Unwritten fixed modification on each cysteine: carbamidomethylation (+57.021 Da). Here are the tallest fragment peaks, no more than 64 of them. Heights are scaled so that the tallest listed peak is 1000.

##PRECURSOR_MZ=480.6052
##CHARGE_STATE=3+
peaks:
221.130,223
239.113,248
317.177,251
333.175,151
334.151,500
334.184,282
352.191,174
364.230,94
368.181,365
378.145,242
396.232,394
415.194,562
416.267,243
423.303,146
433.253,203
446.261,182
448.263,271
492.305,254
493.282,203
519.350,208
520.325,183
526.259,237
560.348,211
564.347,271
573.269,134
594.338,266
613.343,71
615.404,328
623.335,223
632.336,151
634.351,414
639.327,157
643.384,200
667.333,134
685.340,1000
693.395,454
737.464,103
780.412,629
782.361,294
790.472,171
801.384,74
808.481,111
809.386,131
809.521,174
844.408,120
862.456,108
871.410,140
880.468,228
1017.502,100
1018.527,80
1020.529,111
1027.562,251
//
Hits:
* PVLIHTFWIDAK, 60%
Fragment assignments: 333.175 = y3; 423.303 = b4; 446.261 = y4; 560.348 = b5; 613.343 = y10-H2O 2+; 632.336 = y5; 643.384 = b6-H2O; 790.472 = b7-H2O; 808.481 = b7; 862.456 = y7-H2O; 880.468 = y7; 1017.502 = y8

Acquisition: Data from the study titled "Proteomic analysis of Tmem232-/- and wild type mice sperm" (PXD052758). Taxon: Mus musculus. Conditions of this sample: material: sperm from caudal epididymis; time: 8 weeks old; multiplexed genotypes: Tmem232 knockout and wild type. enzyme=trypsin. The data come from timsTOF Pro. Multiply charged fragments may be listed at their singly charged m/z, since the data were charge-deconvoluted.